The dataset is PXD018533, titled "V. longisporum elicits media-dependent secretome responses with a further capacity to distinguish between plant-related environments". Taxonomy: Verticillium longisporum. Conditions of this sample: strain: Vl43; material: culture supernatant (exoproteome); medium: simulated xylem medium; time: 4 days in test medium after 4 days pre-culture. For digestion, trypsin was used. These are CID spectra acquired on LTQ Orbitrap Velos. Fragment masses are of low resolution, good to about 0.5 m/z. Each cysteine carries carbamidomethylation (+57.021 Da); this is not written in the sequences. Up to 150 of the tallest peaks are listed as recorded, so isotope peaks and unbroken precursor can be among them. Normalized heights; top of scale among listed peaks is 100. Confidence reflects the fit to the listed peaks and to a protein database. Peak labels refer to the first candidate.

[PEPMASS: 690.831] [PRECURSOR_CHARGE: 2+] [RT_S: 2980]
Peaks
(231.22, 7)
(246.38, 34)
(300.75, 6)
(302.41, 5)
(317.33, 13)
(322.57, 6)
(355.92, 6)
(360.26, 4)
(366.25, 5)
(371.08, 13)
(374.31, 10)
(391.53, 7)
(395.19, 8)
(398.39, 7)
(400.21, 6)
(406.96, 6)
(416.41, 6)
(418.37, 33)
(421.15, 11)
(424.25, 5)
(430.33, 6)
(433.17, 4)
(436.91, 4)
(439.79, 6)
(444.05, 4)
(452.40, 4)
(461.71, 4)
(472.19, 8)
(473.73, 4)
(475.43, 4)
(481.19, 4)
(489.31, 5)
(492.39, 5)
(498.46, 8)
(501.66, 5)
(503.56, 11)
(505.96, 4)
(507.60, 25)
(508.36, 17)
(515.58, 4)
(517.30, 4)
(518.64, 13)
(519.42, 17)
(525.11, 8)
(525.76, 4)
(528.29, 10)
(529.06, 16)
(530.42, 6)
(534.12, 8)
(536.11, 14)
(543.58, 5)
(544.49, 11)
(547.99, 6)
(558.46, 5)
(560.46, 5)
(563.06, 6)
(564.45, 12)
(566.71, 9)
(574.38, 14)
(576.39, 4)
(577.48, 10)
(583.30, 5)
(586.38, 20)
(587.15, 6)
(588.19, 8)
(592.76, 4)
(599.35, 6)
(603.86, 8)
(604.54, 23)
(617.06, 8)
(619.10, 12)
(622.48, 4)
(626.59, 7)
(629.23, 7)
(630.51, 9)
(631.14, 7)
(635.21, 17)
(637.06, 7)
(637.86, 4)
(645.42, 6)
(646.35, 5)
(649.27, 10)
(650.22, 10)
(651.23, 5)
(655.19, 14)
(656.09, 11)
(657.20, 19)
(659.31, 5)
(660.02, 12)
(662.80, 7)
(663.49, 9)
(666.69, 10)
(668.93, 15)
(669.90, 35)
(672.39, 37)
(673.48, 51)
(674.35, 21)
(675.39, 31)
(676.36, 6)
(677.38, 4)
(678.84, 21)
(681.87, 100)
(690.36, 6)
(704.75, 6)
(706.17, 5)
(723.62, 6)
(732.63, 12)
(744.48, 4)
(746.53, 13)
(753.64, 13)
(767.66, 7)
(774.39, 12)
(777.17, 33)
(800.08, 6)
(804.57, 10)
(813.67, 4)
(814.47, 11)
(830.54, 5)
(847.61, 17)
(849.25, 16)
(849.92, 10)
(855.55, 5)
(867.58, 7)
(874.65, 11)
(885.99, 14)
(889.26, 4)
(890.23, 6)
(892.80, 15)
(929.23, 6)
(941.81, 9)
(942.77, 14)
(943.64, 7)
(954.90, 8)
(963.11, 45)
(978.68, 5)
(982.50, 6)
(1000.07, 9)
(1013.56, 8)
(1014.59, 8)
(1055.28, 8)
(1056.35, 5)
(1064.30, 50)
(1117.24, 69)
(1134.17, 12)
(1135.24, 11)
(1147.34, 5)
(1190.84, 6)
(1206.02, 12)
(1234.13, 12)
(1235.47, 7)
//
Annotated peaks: y2 (246.38) | y3 (317.33) | y4 (418.37) | y5 (604.54) | y6 (675.39) | y7 (746.53) | y8 (847.61) | b3 (371.08) | b4 (534.12) | b5 (635.21) | b7 (777.17) | b9 (1064.30) | y4-H2O (400.21) | y5-H2O (586.38) | b4-NH3 (517.30) | parent-H2O²⁺ (681.87) | y6 isotope (676.36)
Candidates, best first:
#1 [Formyl]-NIDYTAAWTAAR (confidence 0.90)
Modifications: formylation on the N-terminus; Molecular formula: C61H89N17O20; Matched intensity: 25%; Bonds covered: 8 of 11; Precursor neutral mass: 1379.647 Da; Residues the ladder does not order: N1-D3, A11-R12